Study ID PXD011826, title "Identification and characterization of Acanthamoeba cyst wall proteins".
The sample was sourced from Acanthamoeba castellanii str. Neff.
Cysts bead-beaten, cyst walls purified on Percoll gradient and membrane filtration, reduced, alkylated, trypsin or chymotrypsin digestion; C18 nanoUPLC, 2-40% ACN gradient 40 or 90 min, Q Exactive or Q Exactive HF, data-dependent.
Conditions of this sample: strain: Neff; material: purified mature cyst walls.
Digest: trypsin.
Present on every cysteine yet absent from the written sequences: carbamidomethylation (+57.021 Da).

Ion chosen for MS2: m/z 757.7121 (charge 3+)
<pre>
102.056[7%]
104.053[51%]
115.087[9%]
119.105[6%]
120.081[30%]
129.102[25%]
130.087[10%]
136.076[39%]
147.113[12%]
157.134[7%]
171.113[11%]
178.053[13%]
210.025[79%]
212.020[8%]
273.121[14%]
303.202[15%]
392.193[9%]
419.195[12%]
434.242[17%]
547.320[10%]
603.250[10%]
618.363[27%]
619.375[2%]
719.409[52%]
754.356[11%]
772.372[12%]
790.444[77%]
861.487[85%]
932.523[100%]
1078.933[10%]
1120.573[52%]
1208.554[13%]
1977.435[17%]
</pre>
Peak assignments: 102.06 = E immonium | 104.05 = M immonium | 120.08 = F immonium | 129.10 = y1-H2O | 130.09 = y1-NH3 | 136.08 = Y immonium | 147.11 = y1 | 273.12 = b3 | 303.20 = y3 | 434.24 = y4 | 547.32 = y5 | 618.36 = y6 | 719.41 = y7 | 772.37 = b8-H2O | 790.44 = y8 | 861.49 = y9 | 932.52 = y10 | 1120.57 = y12 | 1208.55 = b12
Rank 1: GTNFGEALPTYGMAAATALMGVK, secure, 99%
Modified residues: none
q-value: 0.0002
Species: Acanthamoeba castellanii
Observed mass: 2270.114 Da
Stretches of unproven order: G1-N3, F4-Y11, G21-V22